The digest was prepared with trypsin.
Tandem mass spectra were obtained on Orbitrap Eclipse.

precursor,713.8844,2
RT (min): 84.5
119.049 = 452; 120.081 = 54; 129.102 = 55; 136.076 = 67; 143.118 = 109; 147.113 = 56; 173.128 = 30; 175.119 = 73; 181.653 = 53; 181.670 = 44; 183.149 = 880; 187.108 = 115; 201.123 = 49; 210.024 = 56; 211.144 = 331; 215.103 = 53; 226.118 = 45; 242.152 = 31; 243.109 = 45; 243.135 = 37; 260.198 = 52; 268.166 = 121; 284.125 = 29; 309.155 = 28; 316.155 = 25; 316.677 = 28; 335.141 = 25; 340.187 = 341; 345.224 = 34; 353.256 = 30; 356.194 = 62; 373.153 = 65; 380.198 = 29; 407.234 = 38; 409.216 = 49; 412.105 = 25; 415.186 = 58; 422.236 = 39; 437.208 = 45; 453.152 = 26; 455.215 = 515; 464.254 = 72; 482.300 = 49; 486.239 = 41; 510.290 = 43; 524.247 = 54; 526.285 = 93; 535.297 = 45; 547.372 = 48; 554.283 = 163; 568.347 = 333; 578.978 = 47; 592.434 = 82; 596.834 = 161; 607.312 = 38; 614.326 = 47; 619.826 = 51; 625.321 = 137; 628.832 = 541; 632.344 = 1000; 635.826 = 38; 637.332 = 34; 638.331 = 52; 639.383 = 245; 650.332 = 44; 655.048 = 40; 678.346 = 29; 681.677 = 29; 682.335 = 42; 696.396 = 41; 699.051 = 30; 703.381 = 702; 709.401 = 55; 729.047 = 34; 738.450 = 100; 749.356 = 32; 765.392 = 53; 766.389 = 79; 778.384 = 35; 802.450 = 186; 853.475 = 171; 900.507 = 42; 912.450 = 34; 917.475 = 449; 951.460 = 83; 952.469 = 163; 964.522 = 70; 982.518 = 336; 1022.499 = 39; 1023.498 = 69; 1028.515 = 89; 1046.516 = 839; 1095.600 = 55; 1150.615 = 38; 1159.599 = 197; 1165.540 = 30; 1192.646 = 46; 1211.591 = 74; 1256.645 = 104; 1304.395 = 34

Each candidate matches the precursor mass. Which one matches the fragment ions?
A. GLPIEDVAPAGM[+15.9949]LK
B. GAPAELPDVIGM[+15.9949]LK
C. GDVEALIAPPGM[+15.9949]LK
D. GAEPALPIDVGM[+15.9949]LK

A, sequence GLPIEDVAPAGM[+15.9949]LK.

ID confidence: 99%
Explained peaks: 129.102 -> y1-H2O, 143.118 -> a2, 147.113 -> y1, 226.118 -> PAG internal, 260.198 -> y2, 268.166 -> b3, 340.187 -> PIE internal, 373.153 -> PAGM[+15.9949] internal, 407.234 -> y3, 455.215 -> PIED internal, 464.254 -> y4, 482.300 -> a5, 486.239 -> PAGM[+15.9949]L internal, 510.290 -> b5, 535.297 -> y5, 554.283 -> PIEDV internal, 568.347 -> y6-CH4SO, 596.834 -> y12-CH4SO^2, 607.312 -> b6-H2O, 619.826 -> y12-H2O^2, 625.321 -> b6, 628.832 -> y12^2, 632.344 -> y6, 639.383 -> y7-CH4SO, 703.381 -> y7, 738.450 -> y8-CH4SO, 802.450 -> y8, 853.475 -> y9-CH4SO, 917.475 -> y9, 982.518 -> y10-CH4SO, 1028.515 -> y10-H2O, 1046.516 -> y10, 1095.600 -> y11-CH4SO, 1159.599 -> y11, 1256.645 -> y12